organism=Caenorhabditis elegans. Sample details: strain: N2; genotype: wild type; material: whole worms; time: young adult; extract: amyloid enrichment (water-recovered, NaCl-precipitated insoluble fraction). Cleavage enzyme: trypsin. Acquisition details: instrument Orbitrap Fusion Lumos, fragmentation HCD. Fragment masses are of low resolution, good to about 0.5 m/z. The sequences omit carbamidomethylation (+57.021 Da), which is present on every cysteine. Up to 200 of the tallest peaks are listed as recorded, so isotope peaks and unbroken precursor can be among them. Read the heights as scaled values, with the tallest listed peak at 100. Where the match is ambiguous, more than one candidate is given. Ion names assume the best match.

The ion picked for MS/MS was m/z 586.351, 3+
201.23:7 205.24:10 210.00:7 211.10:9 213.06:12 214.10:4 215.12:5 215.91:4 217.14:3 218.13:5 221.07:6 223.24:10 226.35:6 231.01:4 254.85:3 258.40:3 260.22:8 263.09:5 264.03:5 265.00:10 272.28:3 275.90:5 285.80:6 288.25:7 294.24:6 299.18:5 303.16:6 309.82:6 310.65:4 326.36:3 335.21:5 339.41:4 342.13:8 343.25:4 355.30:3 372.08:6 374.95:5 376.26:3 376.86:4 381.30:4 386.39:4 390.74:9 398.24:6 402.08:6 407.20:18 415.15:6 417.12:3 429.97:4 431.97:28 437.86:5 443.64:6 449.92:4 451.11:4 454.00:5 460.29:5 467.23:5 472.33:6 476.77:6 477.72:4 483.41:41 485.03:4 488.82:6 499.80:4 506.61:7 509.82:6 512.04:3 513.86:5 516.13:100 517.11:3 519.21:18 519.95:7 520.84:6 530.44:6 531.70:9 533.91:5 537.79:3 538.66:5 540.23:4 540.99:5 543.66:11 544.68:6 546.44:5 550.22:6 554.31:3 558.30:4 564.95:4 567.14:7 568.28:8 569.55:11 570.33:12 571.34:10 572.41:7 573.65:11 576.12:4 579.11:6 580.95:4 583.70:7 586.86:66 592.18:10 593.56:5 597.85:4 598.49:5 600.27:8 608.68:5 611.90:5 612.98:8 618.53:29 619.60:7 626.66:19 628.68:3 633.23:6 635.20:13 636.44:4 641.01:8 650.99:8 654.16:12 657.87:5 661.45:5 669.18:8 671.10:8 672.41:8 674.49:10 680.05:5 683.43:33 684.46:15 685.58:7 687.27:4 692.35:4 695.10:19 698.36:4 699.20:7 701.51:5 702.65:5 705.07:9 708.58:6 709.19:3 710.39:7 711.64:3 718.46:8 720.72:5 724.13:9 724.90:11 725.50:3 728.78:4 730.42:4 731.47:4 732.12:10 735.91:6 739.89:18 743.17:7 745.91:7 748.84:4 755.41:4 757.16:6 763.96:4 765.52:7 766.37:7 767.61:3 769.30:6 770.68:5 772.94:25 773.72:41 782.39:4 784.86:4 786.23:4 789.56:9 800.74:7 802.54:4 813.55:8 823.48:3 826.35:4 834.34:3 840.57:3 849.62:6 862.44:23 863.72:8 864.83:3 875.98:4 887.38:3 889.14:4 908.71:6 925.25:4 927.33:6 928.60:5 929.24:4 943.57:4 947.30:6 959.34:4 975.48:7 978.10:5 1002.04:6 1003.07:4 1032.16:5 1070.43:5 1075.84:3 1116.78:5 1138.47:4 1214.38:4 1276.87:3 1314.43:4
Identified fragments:
303.16 y(2) +KR
519.21 y(4) +SE
260.22 y(4) 2+
862.44 y(7) +PFV
431.97 y(7) 2+
975.48 y(8) +L
626.66 y(10) 2+ +IY
724.90 y(12) 2+ +PV
483.41 y(12) 3+
772.94 y(13) 2+ +P
516.13 y(13) 3+
213.06 b(2) +IV
407.20 b(4) +PP
782.39 b(7) +VIY
813.55 y(14)-H2O 2+
What it could be: {"IVPPVIYLPFVSEKR": "99%"}
Mods: none
Molecular formula: C86H137N19O20
Calculated monoisotopic mass: 1756.0287 Da
Matched intensity: 21%
Bond coverage: 8 of 14
Organism: Caenorhabditis elegans
Measured neutral mass: 1756.031 Da
Order not fixed by the main ion series: I1-V2, I6-Y7, P9-V11, S12-E13, K14-R15